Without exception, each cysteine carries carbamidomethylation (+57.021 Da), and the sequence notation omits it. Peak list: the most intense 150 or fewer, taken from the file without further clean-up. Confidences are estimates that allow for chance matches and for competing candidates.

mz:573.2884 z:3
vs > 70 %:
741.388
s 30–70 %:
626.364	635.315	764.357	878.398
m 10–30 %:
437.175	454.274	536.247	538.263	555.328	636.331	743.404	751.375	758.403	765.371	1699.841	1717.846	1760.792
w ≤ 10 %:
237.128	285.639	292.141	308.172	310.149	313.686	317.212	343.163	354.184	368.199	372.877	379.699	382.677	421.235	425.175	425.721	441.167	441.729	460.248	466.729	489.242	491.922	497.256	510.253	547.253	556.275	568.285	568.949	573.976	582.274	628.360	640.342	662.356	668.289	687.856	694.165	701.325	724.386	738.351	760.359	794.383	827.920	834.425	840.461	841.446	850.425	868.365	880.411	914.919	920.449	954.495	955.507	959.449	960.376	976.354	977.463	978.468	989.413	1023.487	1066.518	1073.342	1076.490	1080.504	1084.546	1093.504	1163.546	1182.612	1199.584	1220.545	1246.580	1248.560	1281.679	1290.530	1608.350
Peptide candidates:
- [+26.0157]-DGTHVVENVDATHIGK (fair, 65%)
Observed mass: 1716.843 Da
Interpreted peaks: 292.141 [int. ATH-H2O], 308.172 [int. HIG], 310.149 [int. ATH], 313.686 [y6++], 317.212 [y3], 343.163 [int. VEN], 382.677 [b7++], 425.175 [int. DATH], 437.175 [b4], 454.274 [y4], 489.242 [b9++], 536.247 [b5], 555.328 [y5], 582.274 [b11++], 626.364 [y6], 635.315 [b6], 701.325 [b13++], 741.388 [y7], 764.357 [b7], 840.461 [y8], 878.398 [b8], 954.495 [y9], 959.449 [b9-H2O], 977.463 [b9], 978.468 [b9 isotope], 1066.518 [y10-NH3], 1163.546 [b11], 1182.612 [y11], 1246.580 [b12-H2O], 1281.679 [y12], 1717.846 [parent]

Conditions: The sample was sourced from Homo sapiens. Enzymatic digestion was performed using trypsin. Measurements were performed with timsTOF Pro as the instrument. Fragment m/z values are singly charged equivalents where a charge could be assigned, and as recorded otherwise.